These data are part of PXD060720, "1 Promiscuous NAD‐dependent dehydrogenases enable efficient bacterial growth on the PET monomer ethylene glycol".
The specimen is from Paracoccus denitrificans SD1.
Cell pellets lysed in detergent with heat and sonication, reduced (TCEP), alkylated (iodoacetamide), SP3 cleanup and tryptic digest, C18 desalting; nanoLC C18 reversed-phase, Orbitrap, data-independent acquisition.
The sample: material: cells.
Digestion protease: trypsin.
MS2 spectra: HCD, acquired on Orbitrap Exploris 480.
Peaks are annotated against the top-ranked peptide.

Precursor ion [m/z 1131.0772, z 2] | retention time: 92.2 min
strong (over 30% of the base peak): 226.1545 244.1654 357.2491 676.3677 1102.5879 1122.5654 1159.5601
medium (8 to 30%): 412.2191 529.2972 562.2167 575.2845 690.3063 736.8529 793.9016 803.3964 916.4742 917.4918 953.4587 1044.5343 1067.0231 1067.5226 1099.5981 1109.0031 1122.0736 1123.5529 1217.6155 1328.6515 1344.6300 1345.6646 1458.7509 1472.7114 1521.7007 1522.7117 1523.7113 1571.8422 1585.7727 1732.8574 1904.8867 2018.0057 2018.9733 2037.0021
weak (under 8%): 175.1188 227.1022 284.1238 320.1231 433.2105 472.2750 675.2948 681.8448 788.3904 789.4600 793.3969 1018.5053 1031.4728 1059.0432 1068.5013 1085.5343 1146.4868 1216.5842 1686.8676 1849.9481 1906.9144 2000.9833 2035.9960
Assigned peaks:
y2 244.1654
parent-NH3(2+) 1122.5654
y6 676.3677
y3 357.2491
b2 226.1545
b10 1159.5601
y10 1102.5879
y19(2+) M+1 1067.5226
b18 2018.0057
b8 916.4742
y18-NH3 2018.9733
y5 529.2972
y12 1345.6646
parent-H2O(2+) 1122.0736
b6 690.3063
b17 1904.8867
b7 803.3964
y19(2+) 1067.0231
y13 1458.7509
y11 1217.6155
y8 917.4918
b9 1044.5343
b12 1344.6300
b13(2+) 736.8529
b14 1585.7727
b13 1472.7114
y18 M+1 2037.0021
y12-NH3 1328.6515
y14 1571.8422
b4 412.2191
b14(2+) M+1 793.9016
b15 1732.8574
b5 575.2845
int PGEYD 562.2167
y4 472.2750
b14(2+) 793.3969
y18 2035.9960
y15 1686.8676
b18-NH3 2000.9833
y7 789.4600
int PGE 284.1238
int PGEYDL 675.2948
int FGD 320.1231
y16 1849.9481
b11 1216.5842
y18(2+) 1018.5053
int IFGD 433.2105
Proposed peptide: KPGEYDLLQDGQQIFGDLPK
Assignment confidence: confident, 99%
Elemental formula: C102H157N25O33
Mass error: +1.0 ppm
Intensity explained: 88%
Backbone bonds with an ion: 17 of 19
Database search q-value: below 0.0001
Protein: ParB/Sulfiredoxin domain-containing protein (Pden_3840, A1B8R2)
Residues: 242-261
Order not shown by the fragments: G3-E4, P19-K20